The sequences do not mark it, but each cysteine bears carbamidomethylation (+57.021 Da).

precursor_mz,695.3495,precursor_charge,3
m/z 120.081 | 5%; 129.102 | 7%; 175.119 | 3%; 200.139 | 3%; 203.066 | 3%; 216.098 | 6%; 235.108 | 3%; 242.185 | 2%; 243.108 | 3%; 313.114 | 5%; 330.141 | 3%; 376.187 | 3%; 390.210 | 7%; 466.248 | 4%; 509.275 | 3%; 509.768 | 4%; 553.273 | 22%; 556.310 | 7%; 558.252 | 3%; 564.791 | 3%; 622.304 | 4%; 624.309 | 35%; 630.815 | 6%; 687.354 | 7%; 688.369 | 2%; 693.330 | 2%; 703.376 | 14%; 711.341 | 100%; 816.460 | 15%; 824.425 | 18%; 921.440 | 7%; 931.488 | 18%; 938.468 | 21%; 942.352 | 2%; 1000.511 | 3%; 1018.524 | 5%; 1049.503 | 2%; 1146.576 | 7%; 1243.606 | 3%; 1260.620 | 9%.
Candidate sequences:
  KLAQDFLDSQNLSAYNTR - 99%
Modified residues: none; Calculated monoisotopic mass: 2083.0334 Da; Protein's organism: Homo sapiens; Residues the ladder does not order: K1-L2, A3-D5, N16-T17
Interpreted peaks: 120.081 Imm-F, 175.119 y1, 203.066 internal DS, 216.098 internal SQ, 235.108 internal AY, 242.185 b2, 243.108 internal QN, 330.141 internal SQN, 376.187 internal DFL, 390.210 y3, 466.248 b8²⁺, 509.768 b9²⁺, 553.273 y4, 556.310 b5, 564.791 b10-H2O²⁺, 622.304 b11-NH3²⁺, 624.309 y5, 630.815 b11²⁺, 687.354 b12²⁺, 693.330 y6-H2O, 703.376 b6, 711.341 y6, 816.460 b7, 824.425 y7, 921.440 y8-NH3, 931.488 b8, 938.468 y8, 1000.511 b9-H2O, 1018.524 b9, 1049.503 y9-NH3, 1146.576 b10, 1260.620 b11

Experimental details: The biological material was derived from Homo sapiens. The data were collected using HCD fragmentation.